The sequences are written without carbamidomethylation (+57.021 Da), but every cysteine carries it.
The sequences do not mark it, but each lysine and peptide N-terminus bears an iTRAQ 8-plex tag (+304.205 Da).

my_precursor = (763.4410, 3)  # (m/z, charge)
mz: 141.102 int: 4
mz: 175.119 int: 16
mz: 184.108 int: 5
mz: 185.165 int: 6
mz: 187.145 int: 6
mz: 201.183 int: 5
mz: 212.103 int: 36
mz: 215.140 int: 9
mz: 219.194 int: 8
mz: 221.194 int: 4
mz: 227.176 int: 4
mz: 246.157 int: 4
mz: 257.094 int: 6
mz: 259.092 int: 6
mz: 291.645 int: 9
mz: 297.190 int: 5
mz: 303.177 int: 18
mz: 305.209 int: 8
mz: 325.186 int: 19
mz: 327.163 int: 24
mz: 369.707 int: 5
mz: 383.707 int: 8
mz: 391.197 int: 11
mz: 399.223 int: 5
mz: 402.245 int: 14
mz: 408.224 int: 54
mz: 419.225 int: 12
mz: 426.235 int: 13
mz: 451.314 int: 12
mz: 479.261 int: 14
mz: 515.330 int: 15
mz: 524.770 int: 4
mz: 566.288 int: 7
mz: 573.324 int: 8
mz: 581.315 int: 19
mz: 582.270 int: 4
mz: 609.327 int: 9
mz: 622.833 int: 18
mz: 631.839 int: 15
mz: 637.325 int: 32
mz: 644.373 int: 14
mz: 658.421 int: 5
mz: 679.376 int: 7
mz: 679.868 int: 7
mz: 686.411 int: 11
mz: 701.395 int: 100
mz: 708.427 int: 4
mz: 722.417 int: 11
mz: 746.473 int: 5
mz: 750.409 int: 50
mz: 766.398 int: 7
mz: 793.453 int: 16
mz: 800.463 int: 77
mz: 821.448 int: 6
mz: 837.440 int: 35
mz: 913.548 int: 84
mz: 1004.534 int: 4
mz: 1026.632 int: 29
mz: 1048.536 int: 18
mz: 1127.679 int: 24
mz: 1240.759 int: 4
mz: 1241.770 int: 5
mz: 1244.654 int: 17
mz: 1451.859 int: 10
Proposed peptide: M[Dioxidation]NAIAPNLTILVGELVGAR
Estimated confidence: probable, 90%
Modified residues: dioxidation on M1 | Calculated mass: 2287.2877 Da | Precursor error: +5.9 ppm | Explained intensity: 56% | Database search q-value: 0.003 | Observed mass: 2287.301 Da
Peak labels:
y1: 175.119
y2: 246.157
y3: 303.177
y4: 402.245
y5: 515.330
y6: 644.373
y7: 701.395
y8: 800.463
y9: 913.548
y10: 1026.632
y11: 1127.679
y12: 1240.759
y14: 1451.859
b5: 837.440
b7: 1048.536
b9-H2O: 1244.654
int. PN-CO: 184.108
int. LT-CO: 187.145
int. PN: 212.103
int. LT: 215.140
int. IL: 227.176
int. PNL: 325.186
int. LVGE: 399.223
int. PNLT: 426.235
y12 isotope: 1241.770

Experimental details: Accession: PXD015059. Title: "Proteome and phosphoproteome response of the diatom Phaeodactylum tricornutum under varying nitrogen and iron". Organism: Phaeodactylum tricornutum. The protein sample was treated with trypsin for digestion. Tandem mass spectra were obtained on LTQ Orbitrap Velos.